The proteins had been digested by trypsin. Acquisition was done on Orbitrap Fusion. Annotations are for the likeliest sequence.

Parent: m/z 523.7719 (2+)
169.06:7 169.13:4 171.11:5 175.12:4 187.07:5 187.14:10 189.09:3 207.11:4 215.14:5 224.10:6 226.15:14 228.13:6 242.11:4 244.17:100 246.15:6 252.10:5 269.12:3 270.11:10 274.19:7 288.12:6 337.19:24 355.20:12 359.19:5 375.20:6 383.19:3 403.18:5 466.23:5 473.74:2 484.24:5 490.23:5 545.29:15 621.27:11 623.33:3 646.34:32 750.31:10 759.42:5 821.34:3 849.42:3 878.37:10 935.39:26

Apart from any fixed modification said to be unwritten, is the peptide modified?
None.

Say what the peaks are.
244.17 -> y2, 359.19 -> y3, 545.29 -> y5, 646.34 -> y6, 759.42 -> y7, 187.07 -> b2, 288.12 -> b3, 226.15 -> y2-H2O, 169.06 -> b2-H2O, 270.11 -> b3-H2O, 383.19 -> b4-H2O, 484.24 -> b5-H2O, 187.14 -> internal-TI-CO, 189.09 -> internal-TS, 215.14 -> internal-TI, 403.18 -> internal-TSVD

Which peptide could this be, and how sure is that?
- EGTITSVDPK (99%)
Probable second peptide in the scan: LGGAEMDEAR [z=2] - 171.11 -> b2, 175.12 -> y1, 228.13 -> b3, 246.15 -> y2, 375.20 -> y3, 490.23 -> y4, 621.27 -> y5, 750.31 -> y6, 821.34 -> y7, 878.37 -> y8, 935.39 -> y9